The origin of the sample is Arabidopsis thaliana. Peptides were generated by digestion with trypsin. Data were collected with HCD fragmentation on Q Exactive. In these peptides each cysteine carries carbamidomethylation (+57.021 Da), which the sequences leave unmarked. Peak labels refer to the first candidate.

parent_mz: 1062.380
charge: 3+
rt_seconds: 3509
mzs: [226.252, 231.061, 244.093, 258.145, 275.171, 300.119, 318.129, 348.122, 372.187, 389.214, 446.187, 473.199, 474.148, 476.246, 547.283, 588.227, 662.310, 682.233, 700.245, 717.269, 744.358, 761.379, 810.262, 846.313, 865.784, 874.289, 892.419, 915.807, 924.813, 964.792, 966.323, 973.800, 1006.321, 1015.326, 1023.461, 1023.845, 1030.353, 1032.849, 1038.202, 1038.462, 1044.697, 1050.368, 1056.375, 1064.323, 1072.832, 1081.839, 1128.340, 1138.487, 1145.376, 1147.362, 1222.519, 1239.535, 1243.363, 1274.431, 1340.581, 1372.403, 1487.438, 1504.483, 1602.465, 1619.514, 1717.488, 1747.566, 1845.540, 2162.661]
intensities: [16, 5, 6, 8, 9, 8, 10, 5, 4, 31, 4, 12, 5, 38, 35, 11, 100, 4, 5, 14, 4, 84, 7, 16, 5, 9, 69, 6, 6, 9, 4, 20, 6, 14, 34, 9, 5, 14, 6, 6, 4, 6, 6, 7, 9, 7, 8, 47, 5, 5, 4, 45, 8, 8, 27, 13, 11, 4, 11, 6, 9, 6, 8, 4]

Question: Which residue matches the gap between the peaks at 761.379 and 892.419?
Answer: Taking the difference yields 131.040, in agreement with methionine (M), residue mass 131.040.

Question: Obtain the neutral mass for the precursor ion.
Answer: 3184.118 Da [(m/z − 1.00728) × 3].

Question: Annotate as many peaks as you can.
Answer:
231.061  int DD
244.093  int DQ
258.145  y2-NH3
275.171  y2
300.119  int TTD-H2O
318.129  int TTD
348.122  int TDM
372.187  y3-NH3
389.214  y3
446.187  int DQTT
473.199  b5
474.148  int DDDQ
476.246  y4
547.283  y5
588.227  b6
662.310  y6
700.245  b7-NH3
717.269  b7
744.358  y7-NH3
761.379  y7
846.313  b8
892.419  y8
1023.461  y9
1030.353  b10-H3PO4
1056.375  parent-H2O+++
1128.340  b10
1138.487  y10
1145.376  b11-H3PO4
1222.519  y11-NH3
1239.535  y11
1243.363  b11
1274.431  b12-H3PO4
1340.581  y12
1372.403  b12
1487.438  b13
1504.483  b14-H3PO4
1602.465  b14
1619.514  b15-H3PO4
1717.488  b15
1747.566  b16-H3PO4
1845.540  b16
2162.661  b19

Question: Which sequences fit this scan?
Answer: VSNGDDEES(ph)DDEDDDQTTDMMVDASNQK [secure, 99%]

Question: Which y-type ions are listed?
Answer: y2, y3, y4, y5, y6, y7, y8, y9, y10, y11 and y12.

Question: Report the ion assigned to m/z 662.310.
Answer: Peak m/z 662.310 -> y6: the last 6 residues (DASNQK), charge 1+.

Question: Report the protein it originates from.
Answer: Pre-rRNA-processing protein TSR2 (At5g27990, A0A5S9YA62), residues 129 to 156.